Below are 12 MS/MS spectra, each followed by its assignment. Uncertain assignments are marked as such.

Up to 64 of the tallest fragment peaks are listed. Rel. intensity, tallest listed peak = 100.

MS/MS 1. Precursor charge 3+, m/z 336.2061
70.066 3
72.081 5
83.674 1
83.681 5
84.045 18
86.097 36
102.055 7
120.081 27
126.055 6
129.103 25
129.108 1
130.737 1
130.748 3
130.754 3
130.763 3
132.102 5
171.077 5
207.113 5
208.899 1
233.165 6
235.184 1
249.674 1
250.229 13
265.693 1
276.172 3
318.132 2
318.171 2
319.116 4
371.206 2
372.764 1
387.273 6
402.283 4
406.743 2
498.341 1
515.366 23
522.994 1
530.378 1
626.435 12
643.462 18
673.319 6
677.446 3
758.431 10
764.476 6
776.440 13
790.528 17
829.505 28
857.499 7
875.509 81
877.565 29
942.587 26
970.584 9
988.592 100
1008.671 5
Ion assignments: 875.509 is b7 | 86.097 is imm L/I | 877.565 is y7 | 120.081 is imm F | 515.366 is y4 | 643.462 is y5 | 84.045 is imm E-H2O | 790.528 is y6 | 776.440 is b6 | 626.435 is y5-NH3 | 758.431 is b6-H2O | 857.499 is b7-H2O | 102.055 is a1 | 387.273 is y3 | 132.102 is y1 | 72.081 is imm V | 276.172 is internal FK | 249.674 is y4-NH3(2+) | 498.341 is y4-NH3
Peptide: ESFKKRVI (prob. 99%)
Theoretical neutral mass: 1005.5971 Da | Bonds covered: 7 of 7 | Precursor neutral mass: 1005.596 Da

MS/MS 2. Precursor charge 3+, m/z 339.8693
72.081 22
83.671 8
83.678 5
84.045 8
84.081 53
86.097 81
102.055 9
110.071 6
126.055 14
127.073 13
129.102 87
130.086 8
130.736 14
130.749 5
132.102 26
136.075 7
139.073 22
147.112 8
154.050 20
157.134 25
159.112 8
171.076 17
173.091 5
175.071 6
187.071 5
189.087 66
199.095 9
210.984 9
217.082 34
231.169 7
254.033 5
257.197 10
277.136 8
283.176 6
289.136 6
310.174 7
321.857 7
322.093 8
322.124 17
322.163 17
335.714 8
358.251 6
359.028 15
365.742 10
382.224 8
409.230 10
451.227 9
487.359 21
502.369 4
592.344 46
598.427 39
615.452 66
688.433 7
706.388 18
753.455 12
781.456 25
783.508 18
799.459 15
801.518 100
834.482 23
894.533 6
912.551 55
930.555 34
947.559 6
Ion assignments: 801.518 is y7 | 86.097 is imm L/I | 615.452 is y5 | 189.087 is a2 | 912.551 is y8-H2O | 84.081 is imm K-NH3 | 598.427 is y5-NH3 | 930.555 is y8 | 217.082 is b2 | 132.102 is y1 | 72.081 is imm V | 487.359 is y4 | 783.508 is y7-H2O | 257.197 is internal KK | 365.742 is y6(2+) | 102.055 is imm E | 84.045 is imm E-H2O | 231.169 is y2 | 187.071 is internal AD
Peptide: SEADKKKVL (prob. 90%) / DTISNKKVL (prob. 10%)
Different peptides fit this precursor.
Theoretical neutral mass: 1016.5866 Da | Bonds covered: 7 of 8 | Precursor neutral mass: 1016.586 Da

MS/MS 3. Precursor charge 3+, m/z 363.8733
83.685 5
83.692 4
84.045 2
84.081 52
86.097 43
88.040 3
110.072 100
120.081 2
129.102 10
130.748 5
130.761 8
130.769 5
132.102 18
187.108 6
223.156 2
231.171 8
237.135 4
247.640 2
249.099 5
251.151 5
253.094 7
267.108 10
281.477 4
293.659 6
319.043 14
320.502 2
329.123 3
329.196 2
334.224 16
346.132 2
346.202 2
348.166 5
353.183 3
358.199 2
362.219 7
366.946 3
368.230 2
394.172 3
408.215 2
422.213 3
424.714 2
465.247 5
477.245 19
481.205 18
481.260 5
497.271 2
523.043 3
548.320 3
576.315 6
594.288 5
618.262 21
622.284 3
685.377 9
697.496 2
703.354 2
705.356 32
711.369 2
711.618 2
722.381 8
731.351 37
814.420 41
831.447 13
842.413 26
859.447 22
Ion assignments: 110.072 is imm H | 84.081 is imm K-NH3 | 86.097 is imm L/I | 705.356 is b6-NH3 | 842.413 is b7-NH3 | 859.447 is b7 | 477.245 is b4-NH3 | 132.102 is y1 | 481.205 is internal HDVE | 831.447 is a7 | 267.108 is internal EH | 231.171 is y2 | 722.381 is b6 | 362.219 is b3-NH3 | 253.094 is internal HD | 576.315 is b5-NH3 | 251.151 is internal LH | 465.247 is internal LHDV | 249.099 is internal EH-H2O | 481.260 is y8(2+) | 237.135 is internal HV | 88.040 is imm D | 353.183 is b6-NH3(2+) | 247.640 is b4(2+) | 368.230 is y3 | 497.271 is y4 | 358.199 is prec-NH3(3+) | 424.714 is y7(2+) | 84.045 is imm E-H2O | 223.156 is internal LH-CO | 711.369 is y6
Peptide: KLHDVEHVL (prob. 99%)
Theoretical neutral mass: 1088.5978 Da | Bonds covered: 8 of 8 | Precursor neutral mass: 1088.598 Da

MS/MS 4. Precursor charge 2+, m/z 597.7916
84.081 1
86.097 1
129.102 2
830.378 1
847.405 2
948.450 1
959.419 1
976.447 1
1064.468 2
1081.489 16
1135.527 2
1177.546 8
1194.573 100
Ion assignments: 1194.573 is prec | 847.405 is b6 | 976.447 is b7 | 959.419 is b7-NH3 | 948.450 is a7 | 86.097 is imm L/I | 830.378 is b6-NH3
Peptide: REFREEESL (prob. 90%)
Theoretical neutral mass: 1193.5677 Da | Bonds covered: 2 of 8 | Precursor neutral mass: 1193.569 Da

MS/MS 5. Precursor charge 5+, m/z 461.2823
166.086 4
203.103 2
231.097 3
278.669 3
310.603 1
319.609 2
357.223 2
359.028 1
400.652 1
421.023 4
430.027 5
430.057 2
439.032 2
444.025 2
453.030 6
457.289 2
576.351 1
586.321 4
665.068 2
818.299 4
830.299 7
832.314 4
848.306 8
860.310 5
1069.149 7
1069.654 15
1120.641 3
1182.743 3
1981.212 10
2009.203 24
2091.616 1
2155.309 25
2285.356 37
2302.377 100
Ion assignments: 2302.377 is prec | 2009.203 is b17 | 1069.654 is b9 | 1981.212 is a17 | 1069.149 is b18(2+) | 166.086 is y1 | 1120.641 is y9 | 1182.743 is b10 | 278.669 is b4(2+) | 357.223 is b9(3+) | 576.351 is prec(4+)
Peptide: RRKDAKSVKIKKNKDNVKF (prob. 90%)
Theoretical neutral mass: 2301.3757 Da | Bonds covered: 5 of 18 | Precursor neutral mass: 2301.375 Da

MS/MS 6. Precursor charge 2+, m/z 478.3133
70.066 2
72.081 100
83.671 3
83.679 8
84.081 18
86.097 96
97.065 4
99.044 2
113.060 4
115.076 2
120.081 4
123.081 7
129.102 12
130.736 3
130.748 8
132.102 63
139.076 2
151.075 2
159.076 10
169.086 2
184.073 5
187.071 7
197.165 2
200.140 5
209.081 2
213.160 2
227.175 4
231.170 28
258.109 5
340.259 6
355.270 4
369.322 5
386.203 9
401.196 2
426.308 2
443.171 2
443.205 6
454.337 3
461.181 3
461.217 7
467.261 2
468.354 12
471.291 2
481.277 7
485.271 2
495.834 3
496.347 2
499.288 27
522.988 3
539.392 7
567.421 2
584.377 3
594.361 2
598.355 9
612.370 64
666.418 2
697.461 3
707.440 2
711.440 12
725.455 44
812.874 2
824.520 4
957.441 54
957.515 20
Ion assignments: 72.081 is imm V | 86.097 is imm L/I | 612.370 is b6 | 132.102 is y1 | 725.455 is b7 | 231.170 is y2 | 499.288 is b5 | 84.081 is imm K-NH3 | 468.354 is internal KILI | 159.076 is a2 | 386.203 is b4 | 187.071 is b2 | 481.277 is b5-H2O | 340.259 is internal ILI | 200.140 is internal AK | 258.109 is b3 | 355.270 is internal KIL | 227.175 is internal IL | 824.520 is b8 | 584.377 is a6 | 697.461 is a7 | 471.291 is a5 | 594.361 is b6-H2O | 707.440 is b7-H2O | 213.160 is y2-H2O | 426.308 is internal AKIL
Peptide: DAAKILIVI (prob. 98%)
Theoretical neutral mass: 954.6114 Da | Bonds covered: 7 of 8 | Precursor neutral mass: 954.612 Da

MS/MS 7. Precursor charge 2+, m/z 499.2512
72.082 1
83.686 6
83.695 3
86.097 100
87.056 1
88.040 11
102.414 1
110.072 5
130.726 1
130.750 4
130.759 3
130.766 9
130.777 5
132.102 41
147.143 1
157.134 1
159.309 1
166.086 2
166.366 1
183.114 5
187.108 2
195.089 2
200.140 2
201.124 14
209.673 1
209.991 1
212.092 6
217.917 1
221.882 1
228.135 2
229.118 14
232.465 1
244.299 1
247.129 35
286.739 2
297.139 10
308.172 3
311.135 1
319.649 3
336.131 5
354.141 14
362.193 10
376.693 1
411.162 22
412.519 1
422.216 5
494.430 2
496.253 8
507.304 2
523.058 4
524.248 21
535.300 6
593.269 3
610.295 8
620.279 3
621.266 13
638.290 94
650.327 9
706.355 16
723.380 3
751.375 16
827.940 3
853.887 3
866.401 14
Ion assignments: 86.097 is imm L/I | 638.290 is b6 | 132.102 is y1 | 247.129 is y2 | 411.162 is b4 | 524.248 is b5 | 751.375 is b7 | 229.118 is y2-H2O | 354.141 is b3 | 866.401 is b8 | 621.266 is b6-NH3 | 88.040 is imm D | 496.253 is a5 | 610.295 is a6 | 422.216 is internal HGIN | 336.131 is b3-H2O | 110.072 is imm H | 723.380 is a7 | 319.649 is b6(2+) | 308.172 is internal HGI | 620.279 is b6-H2O | 228.135 is internal IN | 195.089 is internal HG | 200.140 is internal IN-CO | 87.056 is imm N | 311.135 is b6-NH3(2+)
Peptide: SEHGINIDL (prob. 99%)
Theoretical neutral mass: 996.4876 Da | Bonds covered: 6 of 8 | Precursor neutral mass: 996.488 Da

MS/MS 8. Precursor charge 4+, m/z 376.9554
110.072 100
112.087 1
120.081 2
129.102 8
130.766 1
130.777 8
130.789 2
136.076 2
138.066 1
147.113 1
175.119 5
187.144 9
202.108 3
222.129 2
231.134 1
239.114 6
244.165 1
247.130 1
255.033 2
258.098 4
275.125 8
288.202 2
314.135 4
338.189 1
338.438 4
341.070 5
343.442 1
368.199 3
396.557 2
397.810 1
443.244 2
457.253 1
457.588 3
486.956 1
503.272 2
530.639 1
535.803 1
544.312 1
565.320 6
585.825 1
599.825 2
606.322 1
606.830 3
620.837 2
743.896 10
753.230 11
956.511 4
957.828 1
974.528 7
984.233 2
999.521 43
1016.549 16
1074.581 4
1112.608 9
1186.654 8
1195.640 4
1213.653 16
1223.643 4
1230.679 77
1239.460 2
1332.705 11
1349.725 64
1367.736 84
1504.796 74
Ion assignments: 110.072 is imm H | 1367.736 is y12 | 1230.679 is y11 | 1504.796 is prec | 1349.725 is y12-H2O | 999.521 is y9-NH3 | 1016.549 is y9 | 1213.653 is y11-NH3 | 1112.608 is y10-NH3 | 275.125 is b2 | 565.320 is y10(2+) | 239.114 is internal HT | 175.119 is y1 | 503.272 is y4 | 443.244 is y7-NH3(2+) | 112.087 is imm R-NH3 | 247.130 is a2 | 138.066 is b2(2+)
Peptide: HHTIGGSRRAAWR (prob. 99%)
Theoretical neutral mass: 1503.7920 Da | Bonds covered: 6 of 12 | Precursor neutral mass: 1503.792 Da

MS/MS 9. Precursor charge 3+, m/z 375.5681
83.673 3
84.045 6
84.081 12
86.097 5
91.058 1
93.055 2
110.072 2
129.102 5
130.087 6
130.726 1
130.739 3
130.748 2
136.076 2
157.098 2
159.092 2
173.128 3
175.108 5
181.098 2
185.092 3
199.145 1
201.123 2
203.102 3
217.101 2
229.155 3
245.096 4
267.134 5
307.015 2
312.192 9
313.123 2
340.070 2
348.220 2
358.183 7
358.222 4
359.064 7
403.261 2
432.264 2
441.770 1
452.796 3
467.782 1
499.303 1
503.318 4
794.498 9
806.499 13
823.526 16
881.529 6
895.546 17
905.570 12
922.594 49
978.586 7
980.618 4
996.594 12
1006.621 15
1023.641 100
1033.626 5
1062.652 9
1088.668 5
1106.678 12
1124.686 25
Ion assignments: 1023.641 is y9 | 922.594 is y8 | 1124.686 is prec | 823.526 is y7 | 1006.621 is y9-NH3 | 806.499 is b7-H2O | 905.570 is y8-NH3 | 84.081 is imm K-NH3 | 978.586 is b9 | 881.529 is b8 | 130.087 is y1-NH3 | 129.102 is y1-H2O | 175.108 is a2 | 86.097 is imm L/I | 503.318 is y9-H2O(2+) | 173.128 is internal TV-CO | 203.102 is b2 | 185.092 is b2-H2O | 201.123 is internal TV | 432.264 is b8-H2O(2+)
Peptide: TTVPRRLGPK (prob. 99%)
Theoretical neutral mass: 1123.6826 Da | Bonds covered: 5 of 9 | Precursor neutral mass: 1123.682 Da

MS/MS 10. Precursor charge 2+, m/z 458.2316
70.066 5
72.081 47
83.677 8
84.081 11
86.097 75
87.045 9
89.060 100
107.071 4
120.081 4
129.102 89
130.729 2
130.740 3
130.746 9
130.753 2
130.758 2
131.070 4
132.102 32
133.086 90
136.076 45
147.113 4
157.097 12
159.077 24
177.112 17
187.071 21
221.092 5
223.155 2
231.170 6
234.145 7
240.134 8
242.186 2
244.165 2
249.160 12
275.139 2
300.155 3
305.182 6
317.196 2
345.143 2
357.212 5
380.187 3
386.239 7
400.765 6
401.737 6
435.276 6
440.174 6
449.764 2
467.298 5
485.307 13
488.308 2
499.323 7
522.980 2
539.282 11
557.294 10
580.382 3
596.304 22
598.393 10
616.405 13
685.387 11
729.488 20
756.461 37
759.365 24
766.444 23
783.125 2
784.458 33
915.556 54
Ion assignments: 129.102 is a2 | 72.081 is imm V | 136.076 is imm Y | 759.365 is y7 | 596.304 is y6 | 157.097 is b2 | 539.282 is y5 | 84.081 is imm K-NH3 | 234.145 is y2 | 305.182 is y3 | 147.113 is y1 | 120.081 is imm F | 380.187 is y7(2+)
Peptide: GVYGSFASK (prob. 99%)
Theoretical neutral mass: 914.4498 Da | Bonds covered: 6 of 8 | Precursor neutral mass: 914.449 Da

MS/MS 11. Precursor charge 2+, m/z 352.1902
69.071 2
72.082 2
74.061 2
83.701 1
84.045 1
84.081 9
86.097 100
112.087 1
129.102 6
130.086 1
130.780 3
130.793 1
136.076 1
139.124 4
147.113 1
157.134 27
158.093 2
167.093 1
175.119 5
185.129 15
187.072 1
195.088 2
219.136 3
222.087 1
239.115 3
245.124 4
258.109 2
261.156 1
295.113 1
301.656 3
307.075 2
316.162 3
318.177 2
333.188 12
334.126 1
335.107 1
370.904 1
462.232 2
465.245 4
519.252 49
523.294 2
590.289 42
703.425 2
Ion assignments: no assignments
Peptide: no confident match
Precursor neutral mass: 702.366 Da

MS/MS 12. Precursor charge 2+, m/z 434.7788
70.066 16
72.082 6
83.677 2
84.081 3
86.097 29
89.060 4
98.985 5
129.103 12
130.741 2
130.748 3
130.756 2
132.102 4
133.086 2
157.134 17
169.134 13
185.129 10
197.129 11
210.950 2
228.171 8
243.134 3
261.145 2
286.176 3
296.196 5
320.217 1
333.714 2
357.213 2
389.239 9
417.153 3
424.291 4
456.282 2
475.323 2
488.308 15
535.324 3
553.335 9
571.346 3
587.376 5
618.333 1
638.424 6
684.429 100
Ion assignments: 684.429 is y6 | 86.097 is imm L/I | 157.134 is a2 | 70.066 is imm P | 488.308 is y4 | 169.134 is internal PV-CO | 197.129 is internal PV | 185.129 is b2 | 389.239 is y3 | 553.335 is internal PVVKE | 228.171 is internal VK | 72.082 is imm V | 587.376 is y5 | 296.196 is b6-NH3(2+) | 424.291 is internal PVVK | 132.102 is y1 | 84.081 is imm K-NH3 | 243.134 is y2-H2O | 357.213 is internal VKE | 456.282 is internal VVKE | 261.145 is y2 | 333.714 is y6-H2O(2+)
Peptide: LAPVVKEI (prob. 98%)
Theoretical neutral mass: 867.5430 Da | Bonds covered: 6 of 7 | Precursor neutral mass: 867.543 Da

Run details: Organism: Homo sapiens. These are peptides measured without any protease digest. Instrument for these spectra: Q Exactive HF.